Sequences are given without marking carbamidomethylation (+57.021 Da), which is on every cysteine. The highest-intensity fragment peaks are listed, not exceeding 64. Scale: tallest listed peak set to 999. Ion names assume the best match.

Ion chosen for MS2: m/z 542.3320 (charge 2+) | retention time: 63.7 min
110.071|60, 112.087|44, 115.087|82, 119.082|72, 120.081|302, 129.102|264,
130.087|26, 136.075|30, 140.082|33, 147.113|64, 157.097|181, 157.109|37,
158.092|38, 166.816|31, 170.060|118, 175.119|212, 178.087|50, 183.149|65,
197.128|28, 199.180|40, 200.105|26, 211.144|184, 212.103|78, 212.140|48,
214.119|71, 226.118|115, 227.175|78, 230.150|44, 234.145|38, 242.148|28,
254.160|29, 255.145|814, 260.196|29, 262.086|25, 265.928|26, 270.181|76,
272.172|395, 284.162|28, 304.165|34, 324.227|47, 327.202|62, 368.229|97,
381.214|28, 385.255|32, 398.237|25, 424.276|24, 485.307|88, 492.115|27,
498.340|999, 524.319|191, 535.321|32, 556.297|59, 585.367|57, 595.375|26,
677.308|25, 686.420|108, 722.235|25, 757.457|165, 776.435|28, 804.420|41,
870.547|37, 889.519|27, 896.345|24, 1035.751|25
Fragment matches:
- y1, 175.119
- y2, 272.172
- y3, 385.255
- y4, 498.340
- y5, 585.367
- y6, 686.420
- y7, 757.457
- y8, 870.547
- b2, 214.119
- b3, 327.202
- b4, 398.237
- y1-H2O, 157.109
- y1-NH3, 158.092
- y2-H2O, 254.160
- y2-NH3, 255.145
- y3-NH3, 368.229
- int LP-CO, 183.149
- int LL-CO, 199.180
- int LP, 211.144
- int LL, 227.175
- int LLP, 324.227
- imm(R-NH3), 112.087
ID: [+43.0058]-GLLATSLLPR (confident, 99%)
Matched intensity: 58%
Cleavages seen: 8 of 9
From protein: RNA polymerase II-associated protein 1 (RPAP1, Q9BWH6)
Position in protein: 538-547
Organism: Homo sapiens
Measured neutral mass: 1082.649 Da

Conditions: Derived from Homo sapiens. Sample conditions: clinical group: histologically normal; time: adult; material: CD4+ T cells; extract: basic reversed-phase peptide fractionation; method: basic reversed-phase fractionation, LTQ Orbitrap Velos; fraction: 03. Enzymatic digestion was performed using trypsin. Frag. method: HCD.